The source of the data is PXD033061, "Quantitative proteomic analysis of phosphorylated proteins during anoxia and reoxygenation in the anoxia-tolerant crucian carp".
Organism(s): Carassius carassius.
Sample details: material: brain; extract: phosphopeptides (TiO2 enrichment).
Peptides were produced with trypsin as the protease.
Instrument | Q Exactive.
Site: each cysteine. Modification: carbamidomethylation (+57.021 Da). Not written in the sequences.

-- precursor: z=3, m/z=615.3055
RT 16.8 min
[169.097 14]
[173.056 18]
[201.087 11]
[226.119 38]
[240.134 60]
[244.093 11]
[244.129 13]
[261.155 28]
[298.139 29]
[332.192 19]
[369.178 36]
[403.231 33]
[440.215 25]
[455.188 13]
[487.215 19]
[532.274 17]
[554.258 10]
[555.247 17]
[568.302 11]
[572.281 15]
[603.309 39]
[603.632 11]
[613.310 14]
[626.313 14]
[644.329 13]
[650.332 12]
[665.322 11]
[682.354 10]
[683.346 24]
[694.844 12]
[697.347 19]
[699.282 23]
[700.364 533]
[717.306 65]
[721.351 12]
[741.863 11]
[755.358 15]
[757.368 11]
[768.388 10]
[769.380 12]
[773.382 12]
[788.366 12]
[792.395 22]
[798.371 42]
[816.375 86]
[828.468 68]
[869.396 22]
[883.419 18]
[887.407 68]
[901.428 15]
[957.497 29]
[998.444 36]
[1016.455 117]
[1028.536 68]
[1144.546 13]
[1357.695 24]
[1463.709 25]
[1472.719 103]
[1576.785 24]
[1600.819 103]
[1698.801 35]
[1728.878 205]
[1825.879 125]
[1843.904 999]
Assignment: N[Deamidated]GAKDETVAEKPAEAANK
Estimated confidence: secure
PTMs: deamidation on N1
Bond coverage: 15 of 17
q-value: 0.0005
Measured neutral mass: 1842.895 Da
Stretches of unproven order: E6-T7, N17-K18
Ions assigned:
1843.90: precursor+
700.36: y7+
1728.88: y17+
1016.46: b10+
1600.82: y15+
1472.72: y14+
816.38: b8+
828.47: y8+
887.41: b9+
1028.54: y10+
717.31: b7+
798.37: b8-H2O+
603.31: y6+
998.44: b10-H2O+
369.18: internal PAEA
403.23: y4+
298.14: internal PAE
957.50: y9+
261.16: y2+
440.22: internal PAEAA
1357.70: y13+
683.35: y7-NH3+
869.40: b9-H2O+
332.19: y3+
487.22: b5+
173.06: b2+
532.27: y5+
169.10: internal PA
1144.55: b11+
244.13: y2-NH3+
721.35: b14++
201.09: internal AE
244.09: b3+
682.35: y7-H2O+
554.26: internal PAEAAN